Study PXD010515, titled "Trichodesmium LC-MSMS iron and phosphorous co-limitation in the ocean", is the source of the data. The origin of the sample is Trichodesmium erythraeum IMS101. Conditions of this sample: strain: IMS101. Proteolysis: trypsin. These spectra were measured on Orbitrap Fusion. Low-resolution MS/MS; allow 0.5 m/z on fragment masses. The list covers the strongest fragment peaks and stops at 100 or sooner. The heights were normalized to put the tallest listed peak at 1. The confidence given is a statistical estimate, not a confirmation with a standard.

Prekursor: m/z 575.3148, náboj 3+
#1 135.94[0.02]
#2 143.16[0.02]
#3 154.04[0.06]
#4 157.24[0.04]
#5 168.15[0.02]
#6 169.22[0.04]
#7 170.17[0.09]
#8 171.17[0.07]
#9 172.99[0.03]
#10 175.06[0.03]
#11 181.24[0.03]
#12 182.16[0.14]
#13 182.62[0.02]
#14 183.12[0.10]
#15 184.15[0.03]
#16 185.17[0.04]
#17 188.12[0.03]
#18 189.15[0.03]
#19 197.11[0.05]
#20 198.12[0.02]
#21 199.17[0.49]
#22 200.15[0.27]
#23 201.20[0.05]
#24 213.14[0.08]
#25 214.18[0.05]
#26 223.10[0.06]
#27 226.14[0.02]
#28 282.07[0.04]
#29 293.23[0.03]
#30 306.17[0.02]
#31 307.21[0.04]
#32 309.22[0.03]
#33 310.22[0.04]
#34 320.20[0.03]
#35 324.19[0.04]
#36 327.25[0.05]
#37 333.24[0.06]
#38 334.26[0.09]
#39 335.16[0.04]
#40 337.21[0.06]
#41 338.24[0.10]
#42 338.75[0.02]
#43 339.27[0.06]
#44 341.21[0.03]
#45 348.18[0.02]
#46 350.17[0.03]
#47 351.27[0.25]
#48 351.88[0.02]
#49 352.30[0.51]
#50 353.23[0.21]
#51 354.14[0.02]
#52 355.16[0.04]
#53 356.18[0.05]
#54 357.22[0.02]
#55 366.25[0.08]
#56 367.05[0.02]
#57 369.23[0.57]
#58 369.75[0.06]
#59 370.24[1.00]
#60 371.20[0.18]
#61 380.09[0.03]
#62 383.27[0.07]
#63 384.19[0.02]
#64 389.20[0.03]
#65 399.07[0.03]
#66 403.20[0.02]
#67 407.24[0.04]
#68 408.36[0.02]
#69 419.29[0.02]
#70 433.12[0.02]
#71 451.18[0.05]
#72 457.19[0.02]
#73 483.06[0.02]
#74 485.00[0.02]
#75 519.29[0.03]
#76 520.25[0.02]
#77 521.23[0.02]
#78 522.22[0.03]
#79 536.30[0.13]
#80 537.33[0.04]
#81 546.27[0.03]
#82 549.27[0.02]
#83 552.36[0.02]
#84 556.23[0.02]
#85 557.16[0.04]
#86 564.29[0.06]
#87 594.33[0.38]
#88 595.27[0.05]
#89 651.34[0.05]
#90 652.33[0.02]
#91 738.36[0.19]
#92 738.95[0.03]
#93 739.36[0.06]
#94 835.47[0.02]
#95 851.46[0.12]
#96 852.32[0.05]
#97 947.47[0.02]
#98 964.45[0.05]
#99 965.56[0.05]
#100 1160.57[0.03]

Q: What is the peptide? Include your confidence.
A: SYEALPVIISDFLTR (99%)

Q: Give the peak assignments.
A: 175.06 y(1), 389.20 y(3), 536.30 y(4), 651.34 y(5), 738.36 y(6), 851.46 y(7), 964.45 y(8), 1160.57 y(10), 380.09 b(3), 451.18 b(4), 564.29 b(5), 594.33 b(11)(2+), 223.10 a(2), 352.30 a(3), 135.94 imm(Y), 652.33 y(5)+i, 852.32 y(7)+i

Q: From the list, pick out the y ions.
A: y1, y3, y4, y5, y6, y7, y8 and y10.

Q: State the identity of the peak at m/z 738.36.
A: The peak at m/z 738.36 belongs to y(6), i.e. the last 6 residues (SDFLTR), charge 1+.

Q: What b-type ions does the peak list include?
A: b3, b4, b5 and b11.